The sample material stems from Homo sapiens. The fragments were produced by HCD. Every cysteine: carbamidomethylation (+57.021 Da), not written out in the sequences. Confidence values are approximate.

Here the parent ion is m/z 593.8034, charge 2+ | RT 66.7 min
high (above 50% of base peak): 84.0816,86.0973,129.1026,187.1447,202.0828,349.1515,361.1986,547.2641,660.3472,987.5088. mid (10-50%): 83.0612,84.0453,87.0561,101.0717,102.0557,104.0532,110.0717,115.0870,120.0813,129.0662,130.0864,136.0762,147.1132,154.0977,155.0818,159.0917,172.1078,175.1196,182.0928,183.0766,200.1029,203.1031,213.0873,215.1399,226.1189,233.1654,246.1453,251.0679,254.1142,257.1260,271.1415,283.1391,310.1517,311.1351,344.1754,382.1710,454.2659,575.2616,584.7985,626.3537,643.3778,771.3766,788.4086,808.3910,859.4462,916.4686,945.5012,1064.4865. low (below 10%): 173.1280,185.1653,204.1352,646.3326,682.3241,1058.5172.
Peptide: QAAGAQLGEWR (prob. 99%)
Modified residues: none; Elemental formula: C51H79N17O16; Error: +2.7 ppm; Explained intensity: 50%; Bond coverage: 8 of 10; Neutral mass: 1185.592 Da; Order taken from the database: Q1-A2, G8-E9
Interpreted peaks: 84.05 -> immonium E-H2O, 86.10 -> immonium L/I, 101.07 -> a1, 102.06 -> immonium E, 129.07 -> int AG, 159.09 -> immonium W, 172.11 -> a2, 175.12 -> y1, 182.09 -> b2-H2O, 183.08 -> b2-NH3, 200.10 -> b2, 254.11 -> b3-NH3, 257.13 -> int GAQ, 271.14 -> b3, 310.15 -> b4-H2O, 311.14 -> b4-NH3, 344.18 -> y2-NH3, 361.20 -> y2, 382.17 -> b5-NH3, 547.26 -> y4, 584.80 -> prec-H2O 2+, 660.35 -> y5, 771.38 -> y6-NH3, 788.41 -> y6, 808.39 -> b9-H2O, 859.45 -> y7, 916.47 -> y8, 987.51 -> y9